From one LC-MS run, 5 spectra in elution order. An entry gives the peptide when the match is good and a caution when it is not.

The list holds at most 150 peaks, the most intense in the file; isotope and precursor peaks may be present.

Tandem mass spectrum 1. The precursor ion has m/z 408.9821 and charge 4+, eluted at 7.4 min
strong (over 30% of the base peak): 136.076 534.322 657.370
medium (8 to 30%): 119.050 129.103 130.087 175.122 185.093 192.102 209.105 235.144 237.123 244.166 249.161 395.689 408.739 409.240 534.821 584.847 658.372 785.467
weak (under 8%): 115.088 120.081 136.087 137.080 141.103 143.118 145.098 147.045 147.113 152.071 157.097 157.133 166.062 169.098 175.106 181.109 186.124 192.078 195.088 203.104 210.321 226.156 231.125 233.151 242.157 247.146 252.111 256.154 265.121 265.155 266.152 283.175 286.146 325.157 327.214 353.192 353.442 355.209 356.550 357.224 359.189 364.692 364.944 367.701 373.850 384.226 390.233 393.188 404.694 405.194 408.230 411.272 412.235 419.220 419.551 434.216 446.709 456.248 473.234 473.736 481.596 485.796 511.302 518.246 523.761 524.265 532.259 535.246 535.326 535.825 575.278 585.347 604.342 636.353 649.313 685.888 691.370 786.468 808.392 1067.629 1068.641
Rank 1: VYTTTPK[Carbamidomethyl]KPNSALR
Assignment confidence: 0.70
Other contenders: none of these - 0.30
Labelled peaks: 136.076 immonium Y | 137.080 immonium Y iso1 | 175.122 y1 | 185.093 internal TT-H2O | 203.104 internal TT | 226.156 internal KP | 235.144 a2 | 237.123 internal YT-CO | 265.121 internal YT | 283.175 internal PK[Carbamidomethyl] | 356.550 y9+++ | 384.226 y7-H2O++ | 390.233 y10+++ | 411.272 internal PK[Carbamidomethyl]K | 485.796 y8++ | 534.322 y9++ | 534.821 y9++ iso1 | 535.326 y9++ iso2 | 535.825 y9++ iso3 | 584.847 y10++ | 585.347 y10++ iso1 | 657.370 y6 | 658.372 y6 iso1 | 685.888 y12++ | 785.467 y7 | 786.468 y7 iso1 | 1067.629 y9 | 1068.641 y9 iso1

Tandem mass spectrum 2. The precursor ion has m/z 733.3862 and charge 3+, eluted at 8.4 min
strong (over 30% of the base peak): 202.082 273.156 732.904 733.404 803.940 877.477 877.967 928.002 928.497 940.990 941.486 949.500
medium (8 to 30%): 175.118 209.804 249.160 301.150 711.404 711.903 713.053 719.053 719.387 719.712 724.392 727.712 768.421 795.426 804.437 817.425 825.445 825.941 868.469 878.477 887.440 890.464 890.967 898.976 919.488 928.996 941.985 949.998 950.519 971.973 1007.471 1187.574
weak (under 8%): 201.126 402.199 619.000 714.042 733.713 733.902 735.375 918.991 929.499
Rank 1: SGGVTFAARPQDHSQK[Carbamyl]VNKK
Assignment confidence: 0.20
Other contenders: SGGVTFAARPQDHSQKVNK[Carbamyl]K - 0.15; none of these - 0.65
The peaks do not settle the modification site.
Labelled peaks, assuming the first: 202.082 b3 | 273.156 a4 | 301.150 b4 | 402.199 b5 | 727.712 prec-NH3+++ | 825.445 y14++ | 825.941 y14++ iso1 | 890.464 y15-NH3++ | 890.967 y15-NH3++ iso1 | 898.976 y15++ | 940.990 y16-NH3++ | 941.486 y16-NH3++ iso1 | 941.985 y16-NH3++ iso2 | 949.500 y16++ | 949.998 y16++ iso1 | 1187.574 b12

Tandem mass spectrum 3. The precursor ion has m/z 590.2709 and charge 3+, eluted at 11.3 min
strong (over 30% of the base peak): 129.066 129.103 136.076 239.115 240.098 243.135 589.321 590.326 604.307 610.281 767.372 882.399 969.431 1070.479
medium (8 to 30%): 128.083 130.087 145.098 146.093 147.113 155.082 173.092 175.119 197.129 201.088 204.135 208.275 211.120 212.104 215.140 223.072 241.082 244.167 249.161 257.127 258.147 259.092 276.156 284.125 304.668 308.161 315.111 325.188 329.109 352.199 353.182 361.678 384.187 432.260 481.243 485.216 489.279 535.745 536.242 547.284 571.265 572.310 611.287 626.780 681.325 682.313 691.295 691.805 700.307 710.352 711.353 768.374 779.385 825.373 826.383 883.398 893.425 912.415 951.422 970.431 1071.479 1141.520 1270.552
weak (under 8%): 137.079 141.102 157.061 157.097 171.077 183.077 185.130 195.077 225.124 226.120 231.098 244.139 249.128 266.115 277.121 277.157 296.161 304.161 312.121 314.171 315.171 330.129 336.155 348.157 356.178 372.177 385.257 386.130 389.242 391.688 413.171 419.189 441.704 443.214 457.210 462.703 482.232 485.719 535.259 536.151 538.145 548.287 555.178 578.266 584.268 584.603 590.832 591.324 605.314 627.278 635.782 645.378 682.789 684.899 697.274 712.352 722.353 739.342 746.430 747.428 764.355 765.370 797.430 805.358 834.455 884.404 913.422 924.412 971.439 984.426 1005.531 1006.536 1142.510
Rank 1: QQIEEATSDYD[Carbamidomethyl]REK
Assignment confidence: 0.70
Other contenders: none of these - 0.30
Labelled peaks: 129.103 y1-H2O | 130.087 y1-NH3 | 136.076 immonium Y | 137.079 immonium Y iso1 | 145.098 internal AT-CO | 147.113 y1 | 155.082 internal AT-H2O | 173.092 internal AT | 183.077 internal EA-H2O | 201.088 internal EA | 215.140 internal IE-CO | 225.124 internal IE-H2O | 231.098 internal EE-CO | 239.115 b2-H2O | 240.098 b2-NH3 | 241.082 internal EE-H2O | 243.135 internal IE | 244.139 internal IE iso1 | 257.127 b2 | 258.147 y2-H2O | 259.092 internal EE | 276.156 y2 | 312.121 internal EEA-H2O | 330.129 internal EEA | 352.199 b3-H2O | 353.182 b3-NH3 | 372.177 internal IEE | 384.187 y5++ | 432.260 y3 | 441.704 y6++ | 443.214 internal IEEA | 481.243 b4-H2O | 482.232 b4-NH3 | 485.216 y7++ | 485.719 y7++ iso1 | 535.745 y8++ | 536.242 y8++ iso1 | 571.265 y9++ | 584.268 prec-H2O+++ | 584.603 prec-H2O+++ iso1 | 604.307 y4 | 605.314 y4 iso1 | 610.281 b5-H2O | 611.287 b5-H2O iso1 | 626.780 y10-H2O++ | 627.278 y10-H2O++ iso1 | 635.782 y10++ | 681.325 b6-H2O | 682.313 b6-NH3 | 691.295 y11-H2O++ | 700.307 y11++ | 767.372 y5 | 768.374 y5 iso1 | 882.399 y6 | 883.398 y6 iso1 | 884.404 y6 iso2 | 951.422 y7-H2O | 969.431 y7 | 970.431 y7 iso1 | 971.439 y7 iso2 | 984.426 b9-H2O | 1070.479 y8 | 1071.479 y8 iso1 | 1141.520 y9 | 1270.552 y10

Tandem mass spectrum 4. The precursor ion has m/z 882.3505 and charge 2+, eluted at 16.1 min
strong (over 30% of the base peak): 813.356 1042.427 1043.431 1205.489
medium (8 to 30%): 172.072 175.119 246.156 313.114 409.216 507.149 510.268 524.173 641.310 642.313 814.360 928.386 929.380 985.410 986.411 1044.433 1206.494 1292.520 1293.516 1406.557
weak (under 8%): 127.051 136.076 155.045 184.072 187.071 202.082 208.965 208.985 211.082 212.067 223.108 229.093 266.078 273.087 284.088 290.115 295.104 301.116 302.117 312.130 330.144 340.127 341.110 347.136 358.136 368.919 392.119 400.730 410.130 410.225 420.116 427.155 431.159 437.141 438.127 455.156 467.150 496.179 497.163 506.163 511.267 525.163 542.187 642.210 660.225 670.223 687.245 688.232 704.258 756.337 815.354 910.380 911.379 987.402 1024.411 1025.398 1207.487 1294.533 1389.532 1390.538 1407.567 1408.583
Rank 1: GNGENSYGGN[Deamidated]GDMTYAR
Assignment confidence: 0.99
Labelled peaks: 136.076 immonium Y | 155.045 b2-NH3 | 172.072 b2 | 175.119 y1 | 184.072 internal NS-H2O | 187.071 internal GE | 202.082 internal NS | 211.082 b3-H2O | 212.067 b3-NH3 | 229.093 b3 | 246.156 y2 | 301.116 internal NGE | 302.117 internal NGE iso1 | 330.144 a4 | 340.127 b4-H2O | 341.110 b4-NH3 | 358.136 b4 | 409.216 y3 | 455.156 b5-NH3 | 510.268 y4 | 511.267 y4 iso1 | 542.187 b6-NH3 | 641.310 y5 | 642.313 y5 iso1 | 704.258 b7-H2O | 756.337 y6 | 813.356 y7 | 814.360 y7 iso1 | 910.380 y8-H2O | 911.379 y8-H2O iso1 | 928.386 y8 | 985.410 y9 | 986.411 y9 iso1 | 1024.411 y10-H2O | 1025.398 y10-NH3 | 1042.427 y10 | 1043.431 y10 iso1 | 1044.433 y10 iso2 | 1205.489 y11 | 1206.494 y11 iso1 | 1207.487 y11 iso2 | 1292.520 y12 | 1293.516 y12 iso1 | 1389.532 y13-NH3 | 1390.538 y13-NH3 iso1 | 1406.557 y13 | 1407.567 y13 iso1

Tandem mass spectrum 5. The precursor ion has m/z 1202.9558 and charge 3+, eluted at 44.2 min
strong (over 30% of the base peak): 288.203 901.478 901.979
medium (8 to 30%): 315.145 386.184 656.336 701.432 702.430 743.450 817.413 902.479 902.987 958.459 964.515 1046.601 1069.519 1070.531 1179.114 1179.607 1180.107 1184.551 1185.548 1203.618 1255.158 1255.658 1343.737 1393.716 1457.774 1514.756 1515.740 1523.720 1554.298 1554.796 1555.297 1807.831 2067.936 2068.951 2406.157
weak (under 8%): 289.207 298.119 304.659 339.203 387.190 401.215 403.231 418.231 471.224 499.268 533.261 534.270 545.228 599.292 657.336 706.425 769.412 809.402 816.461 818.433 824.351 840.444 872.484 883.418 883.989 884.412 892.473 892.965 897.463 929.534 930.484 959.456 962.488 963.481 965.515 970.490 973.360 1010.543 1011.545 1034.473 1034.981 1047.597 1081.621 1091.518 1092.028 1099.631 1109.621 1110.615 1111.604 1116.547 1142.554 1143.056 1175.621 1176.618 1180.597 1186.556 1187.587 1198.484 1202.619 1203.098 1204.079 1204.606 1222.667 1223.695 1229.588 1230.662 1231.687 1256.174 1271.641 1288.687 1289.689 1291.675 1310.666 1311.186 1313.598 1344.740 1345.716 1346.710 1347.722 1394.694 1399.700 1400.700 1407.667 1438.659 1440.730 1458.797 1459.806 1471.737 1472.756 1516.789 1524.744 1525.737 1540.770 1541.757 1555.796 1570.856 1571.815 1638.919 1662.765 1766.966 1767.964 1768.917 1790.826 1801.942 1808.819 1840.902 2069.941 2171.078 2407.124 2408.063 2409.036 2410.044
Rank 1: WQALPMLEQPVAAGEMSPVINPAEPKDIVGYVR isolated at M+1
Assignment confidence: 0.90
Labelled peaks: 298.119 b2-NH3 | 315.145 b2 | 386.184 b3 | 387.190 b3 iso1 | 499.268 b4 | 706.425 y6 | 840.444 b7 | 883.989 y16++ | 1046.601 y9 | 1047.597 y9 iso1 | 1202.619 prec+++ | 1255.158 y24++ | 1255.658 y24++ iso1 | 1310.666 y25-NH3++ | 1343.737 y12 | 1344.740 y12 iso1 | 1457.774 y13 | 1554.298 y29++ | 1554.796 y29++ iso1 | 1555.297 y29++ iso2 | 1555.796 y29++ iso3 | 1570.856 y14 | 1766.966 y16 | 1767.964 y16 iso1

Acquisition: Protein digestion was performed with trypsin. Mass spectrometer Q Exactive, fragmentation HCD.